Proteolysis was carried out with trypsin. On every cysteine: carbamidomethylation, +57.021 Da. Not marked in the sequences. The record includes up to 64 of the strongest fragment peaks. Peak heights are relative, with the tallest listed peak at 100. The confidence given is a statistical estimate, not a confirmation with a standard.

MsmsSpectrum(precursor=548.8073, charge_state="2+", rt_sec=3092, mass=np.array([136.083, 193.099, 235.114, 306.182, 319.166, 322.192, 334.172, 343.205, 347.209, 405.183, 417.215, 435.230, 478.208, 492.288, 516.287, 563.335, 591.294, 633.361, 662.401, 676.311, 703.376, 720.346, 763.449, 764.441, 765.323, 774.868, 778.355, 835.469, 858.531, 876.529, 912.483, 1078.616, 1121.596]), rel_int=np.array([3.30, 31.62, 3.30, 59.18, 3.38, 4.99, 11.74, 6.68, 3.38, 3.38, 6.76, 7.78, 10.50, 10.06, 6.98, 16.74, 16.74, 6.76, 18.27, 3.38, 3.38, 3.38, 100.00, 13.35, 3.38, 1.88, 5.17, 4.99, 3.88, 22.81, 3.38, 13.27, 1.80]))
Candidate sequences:
#1 AYVTLNLFR | confident
Modifications: none; Elemental formula: C52H81N13O13; Calculated mass: 1095.6077 Da; Bond coverage: 4 of 8; Measured neutral mass: 1095.600 Da; Stretches of unproven order: A1-Y2, L5-L7, F8-R9
Peak labels:
b2: 235.114
a3: 306.182
y2: 322.192
b3: 334.172
b4-H2O: 417.215
b4: 435.230
y5: 662.401
y6: 763.449
y6+i: 764.441